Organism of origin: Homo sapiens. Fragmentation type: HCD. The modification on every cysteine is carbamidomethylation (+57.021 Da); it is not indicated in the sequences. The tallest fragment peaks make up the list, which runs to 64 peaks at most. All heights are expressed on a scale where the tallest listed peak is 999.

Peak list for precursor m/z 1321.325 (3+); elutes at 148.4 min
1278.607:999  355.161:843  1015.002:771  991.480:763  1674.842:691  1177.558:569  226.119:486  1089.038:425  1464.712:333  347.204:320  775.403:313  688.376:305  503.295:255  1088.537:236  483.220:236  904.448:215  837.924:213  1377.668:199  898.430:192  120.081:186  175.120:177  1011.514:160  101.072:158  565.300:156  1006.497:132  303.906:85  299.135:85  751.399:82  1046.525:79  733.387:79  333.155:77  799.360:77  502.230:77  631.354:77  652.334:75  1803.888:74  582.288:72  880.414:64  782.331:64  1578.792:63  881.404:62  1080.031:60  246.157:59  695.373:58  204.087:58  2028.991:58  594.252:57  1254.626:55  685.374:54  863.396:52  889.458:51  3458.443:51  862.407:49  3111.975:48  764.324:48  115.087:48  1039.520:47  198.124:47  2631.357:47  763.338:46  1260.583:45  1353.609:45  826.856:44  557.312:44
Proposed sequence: STQPDGNVVIACLVQGFFPQEPLSVTWSESGQGVTAR
Chance of being right: 0.99
Modifications: only the fixed ones; Elemental formula: C174H269N47O57S; Bond coverage: 21 of 36; From protein: Immunoglobulin heavy constant alpha 1 (IGHA1, P01876); Position in protein: 15-51; Order not fixed by the main ion series: S1-V8, A11-V14, Q15-F17, P19-Q20, P22-L23, G33-V34
Fragment matches:
1278.607:999 [y12]  355.161:843 [internal-PQE]  1015.002:771 [y19^2+]  991.480:763 [y10]  1674.842:691 [y16]  1177.558:569 [y11]  226.119:486 [internal-QP]  1089.038:425 [y20^2+ isotope]  1464.712:333 [y14]  347.204:320 [y3]  775.403:313 [y8]  688.376:305 [y7]  503.295:255 [y5]  1088.537:236 [y20^2+]  483.220:236 [internal-PDGNV]  904.448:215 [y9]  837.924:213 [y16^2+]  1377.668:199 [y13]  898.430:192 [b9]  120.081:186 [Imm-F]  175.120:177 [y1]  1011.514:160 [b10]  101.072:158 [Imm-Q]  565.300:156 [internal-PQEPL]  1006.497:132 [y19-NH3^2+]  303.906:85 [?]  299.135:85 [b3-H2O]  751.399:82 [?]  1046.525:79 [?]  733.387:79 [?]  333.155:77 [internal-QGF]  799.360:77 [b8]  502.230:77 [internal-FPQE]  631.354:77 [y6]  652.334:75 [internal-PQEPLS]  1803.888:74 [y17]  582.288:72 [internal-PDGNVV]  880.414:64 [b9-H2O]  782.331:64 [b8-NH3]  1578.792:63 [?]  881.404:62 [b9-NH3]  1080.031:60 [y20-NH3^2+]  246.157:59 [y2]  695.373:58 [?]  204.087:58 [?]  2028.991:58 [y19]  594.252:57 [?]  1254.626:55 [y23^2+]  685.374:54 [?]  863.396:52 [?]  889.458:51 [?]  3458.443:51 [?]  862.407:49 [?]  3111.975:48 [?]  764.324:48 [?]  115.087:48 [?]  1039.520:47 [?]  198.124:47 [internal-QP-CO]  2631.357:47 [?]  763.338:46 [?]  1260.583:45 [y12-H2O]  1353.609:45 [?]  826.856:44 [?]  557.312:44 [?]